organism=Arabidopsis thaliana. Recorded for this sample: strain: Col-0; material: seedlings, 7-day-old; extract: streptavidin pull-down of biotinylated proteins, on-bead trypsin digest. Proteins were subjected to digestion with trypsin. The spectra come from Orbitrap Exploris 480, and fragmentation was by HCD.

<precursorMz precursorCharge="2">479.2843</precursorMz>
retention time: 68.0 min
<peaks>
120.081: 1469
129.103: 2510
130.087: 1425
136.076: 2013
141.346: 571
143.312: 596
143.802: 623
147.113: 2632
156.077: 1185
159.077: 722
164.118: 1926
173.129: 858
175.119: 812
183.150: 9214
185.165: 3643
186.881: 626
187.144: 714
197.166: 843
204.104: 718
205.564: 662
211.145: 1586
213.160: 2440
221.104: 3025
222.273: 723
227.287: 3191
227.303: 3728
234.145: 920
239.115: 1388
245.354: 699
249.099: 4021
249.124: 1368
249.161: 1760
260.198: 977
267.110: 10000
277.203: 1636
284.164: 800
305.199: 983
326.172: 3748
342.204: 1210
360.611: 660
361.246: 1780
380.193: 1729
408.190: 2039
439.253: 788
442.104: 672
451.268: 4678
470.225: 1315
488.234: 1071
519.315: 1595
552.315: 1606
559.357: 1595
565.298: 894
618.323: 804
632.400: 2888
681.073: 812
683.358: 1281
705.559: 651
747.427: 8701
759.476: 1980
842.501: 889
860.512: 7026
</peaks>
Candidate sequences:
1. PLDLSATLK [99%]
Modified residues: none | Mass error: -0.2 ppm | Matched intensity: 38% | Neutral mass: 956.554 Da
Peaks accounted for:
<peaks>
120.081: 1469 none
129.103: 2510 y1-H2O
130.087: 1425 y1-NH3
136.076: 2013 none
141.346: 571 none
143.312: 596 none
143.802: 623 none
147.113: 2632 y1
156.077: 1185 none
159.077: 722 none
164.118: 1926 none
173.129: 858 none
175.119: 812 none
183.150: 9214 a2
185.165: 3643 none
186.881: 626 none
187.144: 714 none
197.166: 843 none
204.104: 718 none
205.564: 662 none
211.145: 1586 b2
213.160: 2440 none
221.104: 3025 none
222.273: 723 none
227.287: 3191 none
227.303: 3728 none
234.145: 920 none
239.115: 1388 none
245.354: 699 none
249.099: 4021 none
249.124: 1368 none
249.161: 1760 none
260.198: 977 y2
267.110: 10000 none
277.203: 1636 none
284.164: 800 none
305.199: 983 none
326.172: 3748 b3
342.204: 1210 int(LDL)
360.611: 660 none
361.246: 1780 y3
380.193: 1729 none
408.190: 2039 none
439.253: 788 b4
442.104: 672 none
451.268: 4678 none
470.225: 1315 none
488.234: 1071 none
519.315: 1595 y5
552.315: 1606 none
559.357: 1595 none
565.298: 894 none
618.323: 804 none
632.400: 2888 y6
681.073: 812 none
683.358: 1281 none
705.559: 651 none
747.427: 8701 y7
759.476: 1980 none
842.501: 889 y8-H2O
860.512: 7026 y8
</peaks>